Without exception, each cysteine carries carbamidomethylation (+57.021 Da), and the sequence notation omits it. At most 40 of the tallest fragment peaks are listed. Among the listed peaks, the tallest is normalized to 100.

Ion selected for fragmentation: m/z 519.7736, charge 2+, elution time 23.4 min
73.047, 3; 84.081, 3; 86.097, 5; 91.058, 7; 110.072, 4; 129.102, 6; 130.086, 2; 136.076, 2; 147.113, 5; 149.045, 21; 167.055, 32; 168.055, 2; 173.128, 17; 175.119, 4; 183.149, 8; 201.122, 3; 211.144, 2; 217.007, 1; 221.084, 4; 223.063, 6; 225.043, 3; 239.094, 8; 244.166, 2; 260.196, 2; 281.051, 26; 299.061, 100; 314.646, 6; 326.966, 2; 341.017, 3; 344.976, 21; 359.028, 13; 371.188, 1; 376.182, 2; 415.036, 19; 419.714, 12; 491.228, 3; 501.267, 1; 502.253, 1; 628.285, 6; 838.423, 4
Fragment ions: y1 at 147.11, y2 at 244.17, y4 at 491.23, y5 at 628.29, y5++ at 314.65, y6++ at 371.19, y7 at 838.42, y7++ at 419.71, b2 at 201.12, y1-H2O at 129.10, y1-NH3 at 130.09, a2 at 173.13, Imm-K-NH3 at 84.08, Imm-L/I at 86.10, Imm-H at 110.07
Sequence: SIPIHSCPK
Match confidence: firm
PTMs: only the fixed ones
Molecular formula: C45H75N13O13S
Calculated monoisotopic mass: 1037.5328 Da
Error: -0.1 ppm
Protein: Optineurin (Optn, Q8K3K8)
Species: Mus musculus

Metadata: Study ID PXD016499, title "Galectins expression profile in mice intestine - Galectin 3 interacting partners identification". The sample was obtained from Mus musculus. The sample: strain: C57BL/6; material: jejunum enterocytes. Protein cleavage by trypsin. Fragmentation = HCD.